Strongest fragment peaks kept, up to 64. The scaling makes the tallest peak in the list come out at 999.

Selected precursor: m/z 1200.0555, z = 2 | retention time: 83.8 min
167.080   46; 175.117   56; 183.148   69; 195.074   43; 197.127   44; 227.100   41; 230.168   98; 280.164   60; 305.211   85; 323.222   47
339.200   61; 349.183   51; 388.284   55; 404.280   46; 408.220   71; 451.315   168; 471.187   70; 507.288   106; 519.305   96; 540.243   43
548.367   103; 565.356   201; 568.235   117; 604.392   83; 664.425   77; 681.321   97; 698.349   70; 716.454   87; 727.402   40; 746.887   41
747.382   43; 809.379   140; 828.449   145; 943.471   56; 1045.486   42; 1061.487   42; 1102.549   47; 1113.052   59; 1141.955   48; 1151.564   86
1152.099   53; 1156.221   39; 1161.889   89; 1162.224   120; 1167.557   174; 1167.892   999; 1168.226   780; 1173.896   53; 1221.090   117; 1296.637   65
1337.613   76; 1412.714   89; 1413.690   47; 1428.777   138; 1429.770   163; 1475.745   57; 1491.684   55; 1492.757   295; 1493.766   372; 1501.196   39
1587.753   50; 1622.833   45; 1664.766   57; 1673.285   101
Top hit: [Acetyl]-MEVS[Phospho]PLQPVNENM[Oxidation]QVNK[TMTpro] [99%]
Mods: acetylation on the N-terminus, phosphorylation on S4, oxidation on M13 and a TMTpro tag on K17
Share of listed intensity explained: 26%
Backbone bonds with an ion: 5 of 16
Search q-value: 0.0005
Protein: DNA topoisomerase 2-alpha (TOP2A, P11388)
Protein positions: 1-17
Neutral mass: 2398.096 Da
Residues whose order the peaks leave open: M1-Q7, P8-V9, N10-Q14
What each peak is:
451.32	y1 +K[TMTpro]
565.36	y2 +N
664.43	y3 +V
1296.64	y8
1492.76	y10 +PV
746.89	y10 2+
1475.75	y10-NH3
471.19	b4-H3PO4
568.24	b5-H3PO4
681.32	b6-H3PO4
809.38	b7-H3PO4
305.21	cleaved tag
747.38	y10 2+ 13C
1493.77	y10 13C

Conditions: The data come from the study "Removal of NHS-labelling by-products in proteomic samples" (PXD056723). Species listed for the study: Homo sapiens and Bos taurus. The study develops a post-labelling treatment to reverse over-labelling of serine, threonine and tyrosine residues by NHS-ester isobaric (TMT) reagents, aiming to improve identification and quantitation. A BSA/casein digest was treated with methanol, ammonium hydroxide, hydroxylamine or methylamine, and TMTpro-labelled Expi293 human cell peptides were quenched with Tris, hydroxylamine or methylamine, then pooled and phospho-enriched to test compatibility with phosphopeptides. Recorded for this sample: strain: Expi293; material: cell line tryptic peptides; treatment: pooled quench conditions; extract: phosphopeptide enriched (Zr IMAC); pooled channels: Tris, hydroxylamine, methylamine quench. Proteins were digested with trypsin. Recorded with HCD fragmentation (instrument: Orbitrap Ascend).